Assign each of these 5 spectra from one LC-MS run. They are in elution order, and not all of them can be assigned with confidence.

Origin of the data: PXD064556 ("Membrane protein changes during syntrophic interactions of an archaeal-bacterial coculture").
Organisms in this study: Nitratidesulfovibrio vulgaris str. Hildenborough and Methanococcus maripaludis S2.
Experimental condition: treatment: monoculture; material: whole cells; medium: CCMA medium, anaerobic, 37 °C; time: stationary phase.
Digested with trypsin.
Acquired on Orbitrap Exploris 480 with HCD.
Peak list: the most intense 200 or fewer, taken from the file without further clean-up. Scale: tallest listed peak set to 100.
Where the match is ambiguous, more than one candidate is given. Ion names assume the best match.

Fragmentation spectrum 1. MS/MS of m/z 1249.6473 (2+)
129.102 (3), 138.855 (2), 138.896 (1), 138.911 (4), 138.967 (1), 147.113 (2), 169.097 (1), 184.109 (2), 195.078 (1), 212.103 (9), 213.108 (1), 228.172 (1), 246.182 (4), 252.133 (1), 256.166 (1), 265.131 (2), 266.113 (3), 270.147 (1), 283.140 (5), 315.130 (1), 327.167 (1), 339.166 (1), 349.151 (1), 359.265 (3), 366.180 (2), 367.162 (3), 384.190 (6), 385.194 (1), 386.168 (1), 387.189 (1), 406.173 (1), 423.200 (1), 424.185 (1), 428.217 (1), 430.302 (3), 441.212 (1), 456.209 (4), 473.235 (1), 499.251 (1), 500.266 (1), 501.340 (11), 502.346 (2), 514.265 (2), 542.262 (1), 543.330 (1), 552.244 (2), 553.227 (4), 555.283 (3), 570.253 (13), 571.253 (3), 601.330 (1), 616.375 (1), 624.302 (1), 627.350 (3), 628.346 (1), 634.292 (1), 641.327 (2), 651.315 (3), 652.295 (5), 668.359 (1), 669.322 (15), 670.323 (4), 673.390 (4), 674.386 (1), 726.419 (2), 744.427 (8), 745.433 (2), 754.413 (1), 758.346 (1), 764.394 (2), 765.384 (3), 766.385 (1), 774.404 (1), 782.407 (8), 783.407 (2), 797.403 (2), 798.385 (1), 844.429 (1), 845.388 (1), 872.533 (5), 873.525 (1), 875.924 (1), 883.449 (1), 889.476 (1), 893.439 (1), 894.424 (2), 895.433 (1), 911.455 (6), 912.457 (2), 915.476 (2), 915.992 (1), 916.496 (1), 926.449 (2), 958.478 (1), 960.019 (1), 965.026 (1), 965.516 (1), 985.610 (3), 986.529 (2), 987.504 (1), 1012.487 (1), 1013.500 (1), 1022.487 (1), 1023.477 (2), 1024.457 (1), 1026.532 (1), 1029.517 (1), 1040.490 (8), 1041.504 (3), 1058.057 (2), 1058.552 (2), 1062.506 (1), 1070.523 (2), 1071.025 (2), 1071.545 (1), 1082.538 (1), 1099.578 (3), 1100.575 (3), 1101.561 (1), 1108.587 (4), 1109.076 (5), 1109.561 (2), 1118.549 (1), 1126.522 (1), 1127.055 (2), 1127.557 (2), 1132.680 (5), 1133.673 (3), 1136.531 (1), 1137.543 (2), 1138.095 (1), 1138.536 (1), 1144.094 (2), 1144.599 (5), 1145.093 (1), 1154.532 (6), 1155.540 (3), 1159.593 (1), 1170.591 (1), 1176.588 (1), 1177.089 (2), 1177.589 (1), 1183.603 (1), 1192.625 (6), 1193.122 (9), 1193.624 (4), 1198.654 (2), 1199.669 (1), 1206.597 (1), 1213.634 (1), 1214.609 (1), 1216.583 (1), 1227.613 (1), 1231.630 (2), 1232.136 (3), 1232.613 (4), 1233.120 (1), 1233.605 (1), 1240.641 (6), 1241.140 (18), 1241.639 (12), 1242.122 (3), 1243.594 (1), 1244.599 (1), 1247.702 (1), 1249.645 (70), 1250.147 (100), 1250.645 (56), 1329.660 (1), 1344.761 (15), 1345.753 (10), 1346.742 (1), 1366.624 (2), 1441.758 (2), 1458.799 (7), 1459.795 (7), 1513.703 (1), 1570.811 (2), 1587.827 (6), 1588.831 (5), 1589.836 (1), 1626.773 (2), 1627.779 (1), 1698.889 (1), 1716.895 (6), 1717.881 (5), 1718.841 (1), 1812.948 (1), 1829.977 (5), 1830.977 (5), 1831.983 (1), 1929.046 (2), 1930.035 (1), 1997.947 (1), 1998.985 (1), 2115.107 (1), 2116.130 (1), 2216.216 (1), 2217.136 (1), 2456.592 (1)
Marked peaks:
y1	147.113
y2	246.182
y3	359.265
y4	430.302
y5	501.340
y6	616.375
y7	673.390
y8	744.427
y9	872.533
y10	985.610
y11	1132.680
y12	1247.702
y13	1344.761
y14	1458.799
y15	1587.827
y16	1716.895
y17	1829.977
y17++	915.476
y18	1929.046
y18++	965.026
y20	2115.107
y20++	1058.057
y21++	1108.587
y22++	1144.094
y23++	1192.625
b2	212.103
b3	283.140
b4	384.190
b5	441.212
b6	570.253
b7	669.322
b8	782.407
b9	911.455
b10	1040.490
b11	1154.532
b13	1366.624
b14	1513.703
b15	1626.773
b19	1997.947
b21++	1070.523
b22++	1127.055
b23++	1176.588
y1-H2O	129.102
y2-H2O	228.172
y8-H2O	726.419
y14-NH3	1441.758
y15-NH3	1570.811
y16-H2O	1698.889
y17-NH3	1812.948
y21-H2O++	1099.578
y23-H2O++	1183.603
b2-NH3	195.078
b3-H2O	265.131
b3-NH3	266.113
b4-H2O	366.180
b4-NH3	367.162
b5-H2O	423.200
b5-NH3	424.185
b6-H2O	552.244
b6-NH3	553.227
b7-H2O	651.315
b7-NH3	652.295
b8-H2O	764.394
b8-NH3	765.384
b9-H2O	893.439
b9-NH3	894.424
b10-H2O	1022.487
b10-NH3	1023.477
b11-H2O	1136.531
b22-NH3++	1118.549
a2	184.109
a6	542.262
a7	641.327
a8	754.413
prec-H2O++	1240.641
prec-NH3++	1241.140
prec++	1249.645
internal-PA	169.097
internal-PAT-H2O	252.133
internal-AAI	256.166
internal-PAT	270.147
internal-AGDA	315.130
internal-PATG	327.167
internal-TGEV	387.189
internal-PATGE	456.209
internal-PATGEV	555.283
b2 isotope	213.108
b4 isotope	385.194
y5 isotope	502.346
b6 isotope	571.253
b7 isotope	670.323
y8 isotope	745.433
b8-NH3 isotope	766.385
b8 isotope	783.407
b9-NH3 isotope	895.433
b9 isotope	912.457
y20++ isotope	1058.552
b21++ isotope	1071.025
b22++ isotope	1127.557
y11 isotope	1133.673
y22++ isotope	1144.599
y22++ 2nd isotope	1145.093
b11 isotope	1155.540
b23++ isotope	1177.089
b23++ 2nd isotope	1177.589
y23++ isotope	1193.122
y23++ 2nd isotope	1193.624
prec-NH3++ isotope	1241.639
prec++ isotope	1250.147
prec++ 2nd isotope	1250.645
y13 isotope	1345.753
y14 isotope	1459.795
y15 isotope	1588.831
y15 2nd isotope	1589.836
b15 isotope	1627.779
y17 isotope	1830.977
y17 2nd isotope	1831.983
y18 isotope	1930.035
Peptide: NPATGEVLEENPDFLKAGDAAIVK
Estimated confidence: confident, 99%
Other contenders: -

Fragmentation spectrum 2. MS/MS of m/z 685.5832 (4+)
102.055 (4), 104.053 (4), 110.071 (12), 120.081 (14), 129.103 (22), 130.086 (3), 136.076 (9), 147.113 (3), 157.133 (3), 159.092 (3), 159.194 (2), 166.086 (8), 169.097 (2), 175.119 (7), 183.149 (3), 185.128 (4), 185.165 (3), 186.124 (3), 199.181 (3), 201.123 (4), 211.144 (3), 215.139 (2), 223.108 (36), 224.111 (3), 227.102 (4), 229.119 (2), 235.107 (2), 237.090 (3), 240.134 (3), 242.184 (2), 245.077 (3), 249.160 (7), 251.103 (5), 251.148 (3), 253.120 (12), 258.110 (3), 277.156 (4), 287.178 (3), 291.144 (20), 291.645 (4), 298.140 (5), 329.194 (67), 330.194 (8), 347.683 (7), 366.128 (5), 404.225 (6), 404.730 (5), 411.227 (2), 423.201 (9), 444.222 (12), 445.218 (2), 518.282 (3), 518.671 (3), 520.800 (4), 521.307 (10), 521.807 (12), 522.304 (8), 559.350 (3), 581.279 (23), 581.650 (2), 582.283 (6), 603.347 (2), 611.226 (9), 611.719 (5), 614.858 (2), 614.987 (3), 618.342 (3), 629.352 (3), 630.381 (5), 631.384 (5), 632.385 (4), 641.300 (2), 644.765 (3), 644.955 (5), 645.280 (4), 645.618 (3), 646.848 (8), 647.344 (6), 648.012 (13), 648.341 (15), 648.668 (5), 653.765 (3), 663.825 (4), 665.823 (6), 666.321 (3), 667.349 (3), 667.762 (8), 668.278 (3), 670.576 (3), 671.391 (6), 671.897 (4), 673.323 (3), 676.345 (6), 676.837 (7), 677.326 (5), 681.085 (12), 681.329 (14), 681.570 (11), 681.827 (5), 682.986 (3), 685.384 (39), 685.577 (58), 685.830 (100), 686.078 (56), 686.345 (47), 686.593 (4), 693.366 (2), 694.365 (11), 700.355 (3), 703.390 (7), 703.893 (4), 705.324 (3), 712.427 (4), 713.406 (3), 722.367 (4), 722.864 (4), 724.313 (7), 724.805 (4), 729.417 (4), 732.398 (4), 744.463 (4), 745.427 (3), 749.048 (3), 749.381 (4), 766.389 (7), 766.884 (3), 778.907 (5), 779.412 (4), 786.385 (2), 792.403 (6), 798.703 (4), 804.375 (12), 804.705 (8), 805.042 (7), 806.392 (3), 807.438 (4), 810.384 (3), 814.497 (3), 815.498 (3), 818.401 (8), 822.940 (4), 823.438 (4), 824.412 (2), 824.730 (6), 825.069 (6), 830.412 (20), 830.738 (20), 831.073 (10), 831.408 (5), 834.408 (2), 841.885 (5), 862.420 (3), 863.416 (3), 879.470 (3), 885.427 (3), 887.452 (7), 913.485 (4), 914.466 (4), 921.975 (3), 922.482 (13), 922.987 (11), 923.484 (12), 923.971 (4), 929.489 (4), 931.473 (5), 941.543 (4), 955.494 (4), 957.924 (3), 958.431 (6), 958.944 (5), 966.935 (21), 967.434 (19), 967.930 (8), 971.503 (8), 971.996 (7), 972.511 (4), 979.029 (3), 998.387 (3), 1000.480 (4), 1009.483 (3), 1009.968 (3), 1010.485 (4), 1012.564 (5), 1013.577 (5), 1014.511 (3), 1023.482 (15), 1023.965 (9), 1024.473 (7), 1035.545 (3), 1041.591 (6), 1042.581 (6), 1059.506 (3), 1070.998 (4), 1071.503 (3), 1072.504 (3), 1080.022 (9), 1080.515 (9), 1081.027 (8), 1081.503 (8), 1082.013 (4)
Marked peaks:
y1	175.119
y3	329.194
y4	444.222
y5	581.279
y5++	291.144
y6	694.365
y6++	347.683
y7	807.438
y7++	404.225
y8	922.482
y9	1035.545
y9++	518.282
y11++	618.342
y12++	646.848
y13++	703.390
y22+++	830.412
y23++++	663.825
b2	251.103
b3	366.128
b8++	518.671
b10++	611.226
b11++	667.762
b12++	724.313
b17++	966.935
b17+++	644.955
b18++	1023.482
b19++	1080.022
b21+++	804.375
y6-H2O	676.345
y6-NH3	677.326
b17-H2O++	957.924
b17-NH3++	958.431
b19-H2O++	1070.998
a2	223.108
prec-H2O++++	681.085
prec-NH3++++	681.329
prec++++	685.577
internal-GK	186.124
internal-TV	201.123
internal-ID	229.119
imm. E	102.055
imm. M	104.053
imm. H	110.071
imm. Y	136.076
a2 isotope	224.111
y5++ isotope	291.645
y3 isotope	330.194
y7++ isotope	404.730
y5 isotope	582.283
y12++ isotope	647.344
prec++++ isotope	685.830
prec++++ 2nd isotope	686.078
y13++ isotope	703.893
b21+++ isotope	804.705
b21+++ 2nd isotope	805.042
y8 isotope	923.484
b17++ isotope	967.434
b17++ 2nd isotope	967.930
b19-H2O++ isotope	1071.503
b19++ isotope	1080.515
Peptide: SYDEMEKDGKILGTVIDILHDPGR + a calcium ion in place of two protons (+37.947 Da) (site open)
Estimated confidence: probable, 90%
Other contenders: -

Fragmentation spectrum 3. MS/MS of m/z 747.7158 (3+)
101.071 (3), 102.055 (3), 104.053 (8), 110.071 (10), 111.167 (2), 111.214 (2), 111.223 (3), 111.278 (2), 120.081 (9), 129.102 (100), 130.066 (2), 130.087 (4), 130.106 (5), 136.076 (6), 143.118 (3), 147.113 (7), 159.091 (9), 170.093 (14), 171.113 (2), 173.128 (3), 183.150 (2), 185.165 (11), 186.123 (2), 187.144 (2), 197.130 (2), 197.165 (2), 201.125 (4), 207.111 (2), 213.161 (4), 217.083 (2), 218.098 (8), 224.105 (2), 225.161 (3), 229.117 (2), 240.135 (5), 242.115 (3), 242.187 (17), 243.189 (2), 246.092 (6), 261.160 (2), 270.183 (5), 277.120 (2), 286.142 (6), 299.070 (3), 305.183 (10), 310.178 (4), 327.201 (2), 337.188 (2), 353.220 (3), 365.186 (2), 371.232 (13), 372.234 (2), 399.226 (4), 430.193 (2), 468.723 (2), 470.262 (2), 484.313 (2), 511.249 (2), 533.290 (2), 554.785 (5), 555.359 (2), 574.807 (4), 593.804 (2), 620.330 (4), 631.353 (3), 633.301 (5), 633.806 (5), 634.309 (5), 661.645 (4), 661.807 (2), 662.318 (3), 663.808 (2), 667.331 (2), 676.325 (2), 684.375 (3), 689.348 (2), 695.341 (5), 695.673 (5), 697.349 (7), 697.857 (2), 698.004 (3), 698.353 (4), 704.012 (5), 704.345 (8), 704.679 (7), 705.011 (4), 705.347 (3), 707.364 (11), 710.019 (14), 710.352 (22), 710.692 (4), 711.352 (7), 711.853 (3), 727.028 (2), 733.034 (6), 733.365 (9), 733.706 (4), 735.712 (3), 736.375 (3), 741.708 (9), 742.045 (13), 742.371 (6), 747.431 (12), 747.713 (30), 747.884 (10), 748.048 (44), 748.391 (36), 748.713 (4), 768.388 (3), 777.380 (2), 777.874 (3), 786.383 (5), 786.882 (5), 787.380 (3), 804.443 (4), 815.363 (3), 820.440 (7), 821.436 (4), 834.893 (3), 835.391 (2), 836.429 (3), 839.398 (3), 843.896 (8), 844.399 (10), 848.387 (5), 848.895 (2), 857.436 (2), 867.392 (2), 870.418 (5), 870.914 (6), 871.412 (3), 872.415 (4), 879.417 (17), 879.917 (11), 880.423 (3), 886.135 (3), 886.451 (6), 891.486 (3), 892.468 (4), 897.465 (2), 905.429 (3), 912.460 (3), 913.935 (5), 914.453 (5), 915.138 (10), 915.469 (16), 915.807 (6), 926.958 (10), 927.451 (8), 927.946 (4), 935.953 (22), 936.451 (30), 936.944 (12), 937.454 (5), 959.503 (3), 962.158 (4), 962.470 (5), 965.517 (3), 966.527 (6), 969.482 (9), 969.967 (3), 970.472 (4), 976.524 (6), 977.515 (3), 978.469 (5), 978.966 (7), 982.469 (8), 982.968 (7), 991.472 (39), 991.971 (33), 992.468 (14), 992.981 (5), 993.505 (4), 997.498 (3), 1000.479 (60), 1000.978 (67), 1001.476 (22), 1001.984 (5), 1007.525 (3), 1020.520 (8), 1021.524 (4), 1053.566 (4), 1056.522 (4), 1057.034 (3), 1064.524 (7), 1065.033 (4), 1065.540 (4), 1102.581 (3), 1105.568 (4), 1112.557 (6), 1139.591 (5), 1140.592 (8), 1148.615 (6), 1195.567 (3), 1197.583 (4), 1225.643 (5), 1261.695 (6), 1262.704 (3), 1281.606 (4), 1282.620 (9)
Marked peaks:
y1	147.113
y3	305.183
y5	533.290
y6	620.330
y7	707.364
y8	820.440
y10	976.524
y11	1105.568
y15++	786.383
y16++	843.896
y17++	879.417
y18++	935.953
y19++	1000.479
y20++	1064.524
y20+++	710.019
b2	242.187
b3	371.232
b4	484.313
b5	555.359
b8	936.451
b8++	468.723
b11++	633.301
b12++	661.807
b19++	997.498
y1-H2O	129.102
y1-NH3	130.087
y7-H2O	689.348
y10-NH3	959.503
y15-H2O++	777.380
y15-NH3++	777.874
y16-H2O++	834.893
y17-H2O++	870.418
y18-H2O++	926.958
y19-H2O++	991.472
b2-NH3	225.161
b3-H2O	353.220
prec-H2O+++	741.708
prec+++	747.713
internal-GVI	270.183
internal-ADV	286.142
internal-LADV	399.226
imm. E	102.055
y1-H2O isotope	130.106
b2 isotope	243.189
b3 isotope	372.234
b11++ isotope	633.806
b11++ 2nd isotope	634.309
y20+++ isotope	710.352
y20+++ 2nd isotope	710.692
prec-H2O+++ isotope	742.045
prec+++ isotope	748.048
y15++ isotope	786.882
y15++ 2nd isotope	787.380
y16-H2O++ isotope	835.391
y16++ isotope	844.399
y17-H2O++ isotope	870.914
y17-H2O++ 2nd isotope	871.412
y17++ isotope	879.917
y17++ 2nd isotope	880.423
y18-H2O++ isotope	927.451
y18-H2O++ 2nd isotope	927.946
b8 isotope	937.454
y19-H2O++ isotope	991.971
y19-H2O++ 2nd isotope	992.468
y19++ isotope	1000.978
y19++ 2nd isotope	1001.476
y19++ 3rd isotope	1001.984
y20++ isotope	1065.033
y20++ 2nd isotope	1065.540
Peptide: LKELADVESIEGVISSLDGTK plus a potassium ion in place of a proton (+37.956 Da), site not determined
Estimated confidence: probable, 90%
Other contenders: -

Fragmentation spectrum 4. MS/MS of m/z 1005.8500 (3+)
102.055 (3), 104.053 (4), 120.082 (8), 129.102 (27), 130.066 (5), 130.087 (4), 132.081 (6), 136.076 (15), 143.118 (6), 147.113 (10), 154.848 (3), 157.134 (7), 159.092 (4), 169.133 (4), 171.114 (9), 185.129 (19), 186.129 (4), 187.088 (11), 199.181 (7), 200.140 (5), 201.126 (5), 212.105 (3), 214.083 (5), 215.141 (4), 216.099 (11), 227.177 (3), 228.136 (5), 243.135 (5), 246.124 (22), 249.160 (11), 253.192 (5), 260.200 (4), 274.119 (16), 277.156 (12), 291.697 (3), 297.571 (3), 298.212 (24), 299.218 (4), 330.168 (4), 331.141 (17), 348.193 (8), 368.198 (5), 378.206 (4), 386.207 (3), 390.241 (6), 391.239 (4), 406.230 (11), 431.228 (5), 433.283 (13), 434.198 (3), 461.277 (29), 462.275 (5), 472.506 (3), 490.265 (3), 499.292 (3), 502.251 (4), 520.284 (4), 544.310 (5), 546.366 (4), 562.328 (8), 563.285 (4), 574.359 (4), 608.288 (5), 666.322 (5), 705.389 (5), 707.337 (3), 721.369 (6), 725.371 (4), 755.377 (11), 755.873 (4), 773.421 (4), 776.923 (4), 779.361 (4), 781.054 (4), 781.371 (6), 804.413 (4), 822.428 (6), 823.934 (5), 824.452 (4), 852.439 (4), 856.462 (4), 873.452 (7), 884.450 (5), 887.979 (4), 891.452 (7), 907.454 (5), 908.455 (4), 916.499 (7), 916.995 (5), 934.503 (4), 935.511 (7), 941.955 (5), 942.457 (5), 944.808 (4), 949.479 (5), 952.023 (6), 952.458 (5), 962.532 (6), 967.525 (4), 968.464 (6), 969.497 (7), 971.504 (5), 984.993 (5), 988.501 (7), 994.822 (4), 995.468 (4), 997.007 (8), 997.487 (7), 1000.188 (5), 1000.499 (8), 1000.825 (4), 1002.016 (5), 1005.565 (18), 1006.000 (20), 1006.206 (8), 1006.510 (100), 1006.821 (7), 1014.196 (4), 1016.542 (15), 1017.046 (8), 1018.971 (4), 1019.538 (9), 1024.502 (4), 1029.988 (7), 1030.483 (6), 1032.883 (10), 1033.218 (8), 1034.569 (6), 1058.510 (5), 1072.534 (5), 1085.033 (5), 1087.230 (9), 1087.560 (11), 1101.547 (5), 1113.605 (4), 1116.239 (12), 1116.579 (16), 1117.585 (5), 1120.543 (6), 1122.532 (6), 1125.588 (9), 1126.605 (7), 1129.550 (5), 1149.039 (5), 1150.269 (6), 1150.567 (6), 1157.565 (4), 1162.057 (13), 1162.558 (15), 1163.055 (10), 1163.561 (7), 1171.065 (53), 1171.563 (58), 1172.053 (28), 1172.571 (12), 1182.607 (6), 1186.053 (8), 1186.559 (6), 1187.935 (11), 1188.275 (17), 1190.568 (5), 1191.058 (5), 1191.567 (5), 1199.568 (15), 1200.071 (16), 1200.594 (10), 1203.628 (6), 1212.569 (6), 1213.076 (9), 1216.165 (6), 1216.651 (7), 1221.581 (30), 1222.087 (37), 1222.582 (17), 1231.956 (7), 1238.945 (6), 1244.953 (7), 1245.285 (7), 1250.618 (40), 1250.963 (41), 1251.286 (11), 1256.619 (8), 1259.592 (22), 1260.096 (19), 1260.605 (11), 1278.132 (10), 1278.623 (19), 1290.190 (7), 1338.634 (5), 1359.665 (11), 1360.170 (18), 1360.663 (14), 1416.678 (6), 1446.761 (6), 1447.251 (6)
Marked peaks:
y1	147.113
y4	406.230
y6	608.288
y7	721.369
y8	822.428
y9	935.511
y10	1034.569
y20++	1029.988
y22++	1122.532
y23++	1171.065
y24++	1221.581
y25++	1278.132
y26++	1359.665
b2	185.129
b3	298.212
b4	461.277
b5	574.359
y1-H2O	129.102
y1-NH3	130.087
y8-H2O	804.413
y10-H2O	1016.542
y23-H2O++	1162.057
y24-H2O++	1212.569
a2	157.134
a4	433.283
a5	546.366
prec-NH3+++	1000.188
internal-AGS	216.099
internal-AIY	348.193
internal-YIT	378.206
internal-IYI	390.241
imm. M	104.053
imm. Y	136.076
b3 isotope	299.218
y20++ isotope	1030.483
y23-H2O++ isotope	1162.558
y23-H2O++ 2nd isotope	1163.055
y23-H2O++ 3rd isotope	1163.561
y23++ isotope	1171.563
y24-H2O++ isotope	1213.076
y24++ isotope	1222.087
y24++ 2nd isotope	1222.582
y25++ isotope	1278.623
y26++ isotope	1360.170
y26++ 2nd isotope	1360.663
Peptide: LAIYITPNAGSAAIDMNQVVLTLSDGTTK with a potassium ion in place of a proton (+37.956 Da) (unlocalised)
Estimated confidence: possible, 40%
Other contenders: something unlisted (possible, 60%)

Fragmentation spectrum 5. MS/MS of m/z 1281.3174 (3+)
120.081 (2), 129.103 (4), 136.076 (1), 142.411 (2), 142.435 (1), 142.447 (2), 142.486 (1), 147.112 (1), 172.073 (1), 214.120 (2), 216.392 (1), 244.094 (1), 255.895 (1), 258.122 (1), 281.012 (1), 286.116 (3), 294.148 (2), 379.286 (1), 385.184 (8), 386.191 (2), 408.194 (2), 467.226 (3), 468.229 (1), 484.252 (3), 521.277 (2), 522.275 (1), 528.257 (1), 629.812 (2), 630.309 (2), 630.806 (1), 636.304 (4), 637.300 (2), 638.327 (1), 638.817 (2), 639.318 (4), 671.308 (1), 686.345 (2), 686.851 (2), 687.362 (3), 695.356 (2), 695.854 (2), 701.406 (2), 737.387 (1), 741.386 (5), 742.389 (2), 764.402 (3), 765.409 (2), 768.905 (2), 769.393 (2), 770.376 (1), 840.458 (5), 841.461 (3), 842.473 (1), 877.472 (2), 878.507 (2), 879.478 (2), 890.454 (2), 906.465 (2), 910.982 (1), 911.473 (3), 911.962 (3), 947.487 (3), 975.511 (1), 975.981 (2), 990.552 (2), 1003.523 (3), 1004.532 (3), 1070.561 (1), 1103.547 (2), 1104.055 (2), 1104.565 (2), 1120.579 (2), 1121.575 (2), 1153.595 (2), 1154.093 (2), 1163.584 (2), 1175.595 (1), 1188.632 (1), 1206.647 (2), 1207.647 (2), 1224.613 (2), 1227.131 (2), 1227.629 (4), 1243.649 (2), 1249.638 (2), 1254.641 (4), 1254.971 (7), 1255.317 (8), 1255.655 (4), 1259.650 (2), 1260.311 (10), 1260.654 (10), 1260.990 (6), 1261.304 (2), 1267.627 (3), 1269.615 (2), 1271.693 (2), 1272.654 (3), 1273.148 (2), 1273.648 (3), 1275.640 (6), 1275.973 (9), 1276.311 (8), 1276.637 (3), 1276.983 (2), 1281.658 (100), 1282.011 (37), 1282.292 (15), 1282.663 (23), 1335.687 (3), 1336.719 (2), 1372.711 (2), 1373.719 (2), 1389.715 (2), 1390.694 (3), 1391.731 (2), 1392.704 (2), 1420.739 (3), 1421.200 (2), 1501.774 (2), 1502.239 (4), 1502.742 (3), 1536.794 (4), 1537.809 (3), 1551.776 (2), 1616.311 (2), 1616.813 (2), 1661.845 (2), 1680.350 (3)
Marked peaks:
y1	147.112
y2	294.148
y3	408.194
y4	521.277
y5	636.304
y6	764.402
y7	877.472
y8	990.552
y10	1206.647
y11	1335.687
y19++	1103.547
b2	172.073
b3	286.116
b4	385.184
b5	484.252
b7	741.386
b8	840.458
b9	1003.523
b11	1175.595
b12++	638.817
b13	1389.715
b13++	695.356
b14	1536.794
b14++	768.905
b17++	910.982
b21++	1153.595
y1-H2O	129.103
y10-H2O	1188.632
y11-CH4SO	1271.693
b5-NH3	467.226
b12-H2O++	629.812
b12-NH3++	630.309
b13-H2O++	686.345
a3	258.122
prec-CH4SO+++	1259.650
imm. F	120.081
imm. Y	136.076
b4 isotope	386.191
b5-NH3 isotope	468.229
y4 isotope	522.275
b12-NH3++ isotope	630.806
b12++ isotope	639.318
b13-H2O++ isotope	686.851
b13++ isotope	695.854
b7 isotope	742.389
y6 isotope	765.409
b8 isotope	841.461
b9 isotope	1004.532
y19++ isotope	1104.055
y19++ 2nd isotope	1104.565
b21++ isotope	1154.093
y10 isotope	1207.647
b14 isotope	1537.809
Peptide: NGNVVKEVYGDTIFVNAEINESLESELLKDLNM(ox)K with an M+1 precursor
Estimated confidence: possible, 50%
Other contenders: NGNVVKEVYGDTIFVN(deam)AEINESLESELLKDLNM(ox)K (unlikely, 25%); NGNVVKEVYGDTIFVNAEIN(deam)ESLESELLKDLNM(ox)K (unlikely, 5%); something unlisted (unlikely, 20%)